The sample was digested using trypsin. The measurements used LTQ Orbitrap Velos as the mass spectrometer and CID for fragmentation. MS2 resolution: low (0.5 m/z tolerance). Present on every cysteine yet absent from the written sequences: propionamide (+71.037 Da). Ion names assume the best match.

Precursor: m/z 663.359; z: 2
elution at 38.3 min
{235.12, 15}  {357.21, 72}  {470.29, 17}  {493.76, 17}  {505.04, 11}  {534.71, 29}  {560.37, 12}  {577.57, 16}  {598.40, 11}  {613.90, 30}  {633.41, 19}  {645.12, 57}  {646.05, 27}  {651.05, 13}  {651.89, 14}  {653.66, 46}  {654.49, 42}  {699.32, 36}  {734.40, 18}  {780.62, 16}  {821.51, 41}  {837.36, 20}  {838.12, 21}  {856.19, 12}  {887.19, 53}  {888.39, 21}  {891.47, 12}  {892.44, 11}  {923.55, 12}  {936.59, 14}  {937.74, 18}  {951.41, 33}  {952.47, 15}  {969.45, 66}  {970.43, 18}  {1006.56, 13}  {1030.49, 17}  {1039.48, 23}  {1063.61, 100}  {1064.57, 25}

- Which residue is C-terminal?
  Lysine, written K.

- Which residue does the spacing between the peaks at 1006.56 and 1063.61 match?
  gap=57.05; residue=glycine (G); residue mass=57.02

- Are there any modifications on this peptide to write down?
  No modification to report.

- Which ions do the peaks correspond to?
  357.21	y3 +PLK
470.29	y4 +I
633.41	y5 +Y
734.40	y6 +T
821.51	y7 +S
1006.56	y9 +GQ
1063.61	y10 +G
613.90	y11 2+ +Y
969.45	b9
951.41	b9-H2O
235.12	a2
970.43	b9 13C
1064.57	y10 13C

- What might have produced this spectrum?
  VYGGQSTYIPLK
Certainty: high, 99%

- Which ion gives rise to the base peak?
  The peak at m/z 1063.61 is y10: the last 10 residues (GGQSTYIPLK), charge 1+.

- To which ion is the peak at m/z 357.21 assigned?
  The ion y3 gives the peak at m/z 357.21; it corresponds to the last 3 residues (PLK), charge 1+.

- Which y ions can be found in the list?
  y3, y4, y5, y6, y7, y9, y10 and y11.